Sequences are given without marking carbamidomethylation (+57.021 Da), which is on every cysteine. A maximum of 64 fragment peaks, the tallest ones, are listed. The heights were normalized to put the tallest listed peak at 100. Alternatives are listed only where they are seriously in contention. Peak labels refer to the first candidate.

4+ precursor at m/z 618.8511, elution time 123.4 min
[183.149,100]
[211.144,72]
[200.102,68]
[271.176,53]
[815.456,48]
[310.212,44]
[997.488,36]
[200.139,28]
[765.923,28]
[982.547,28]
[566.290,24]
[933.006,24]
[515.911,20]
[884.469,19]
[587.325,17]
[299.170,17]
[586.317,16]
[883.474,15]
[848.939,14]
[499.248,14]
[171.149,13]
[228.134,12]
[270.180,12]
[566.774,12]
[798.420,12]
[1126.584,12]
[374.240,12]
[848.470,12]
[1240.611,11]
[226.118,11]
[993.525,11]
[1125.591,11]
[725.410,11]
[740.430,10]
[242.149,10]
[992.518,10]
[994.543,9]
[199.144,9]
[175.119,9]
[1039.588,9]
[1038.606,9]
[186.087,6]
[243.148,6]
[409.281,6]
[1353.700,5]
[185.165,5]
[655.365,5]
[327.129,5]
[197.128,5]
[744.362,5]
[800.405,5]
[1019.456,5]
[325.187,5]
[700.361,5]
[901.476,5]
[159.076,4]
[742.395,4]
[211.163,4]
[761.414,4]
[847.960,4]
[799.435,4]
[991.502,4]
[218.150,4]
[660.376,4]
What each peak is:
y3 +NIK 374.240
y5 +PD 586.317
y6 +N 700.361
y9 +PEA 997.488
y9^2+ 499.248
y10 +K 1125.591
y11 +D 1240.611
y12 +I 1353.700
y14^2+ +NK 798.420
y15^2+ +V 847.960
y16^2+ +A 883.474
y17^2+ +V 933.006
y18^2+ +V 982.547
y18^3+ 655.365
y20^3+ +PI 725.410
b3 +AAG 200.102
b4 +V 299.170
a4 271.176
internal AGV 228.134
internal VVA 270.180
internal VPI 310.212
internal AGVP 325.187
internal NPD 327.129
internal VPIV 409.281
Possible identities:
* AAGVPIVVAVNKIDKPEANPDNIK, 0.99
Calculated mass: 2471.3748 Da | Precursor error: +0.2 ppm | Intensity explained: 42% | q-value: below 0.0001 | Taxon: Pseudomonas aeruginosa | Observed mass: 2471.375 Da

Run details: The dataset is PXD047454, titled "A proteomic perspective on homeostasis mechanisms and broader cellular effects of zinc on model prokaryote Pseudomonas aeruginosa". The sample material stems from Pseudomonas aeruginosa PAO1. Cell pellets lysed in HEPES/SDS, benzonase, DTT/iodoacetamide, magnetic bead (SP3-like) clean-up, trypsin digestion; C18 nanoLC 240-min gradient on Q Exactive, DDA top10 and DIA 24 m/z windows. Recorded for this sample: material: cells; medium: M9 minimal medium; time: 16 h (mid-log phase). The proteins were cleaved with trypsin. MS used: Q Exactive.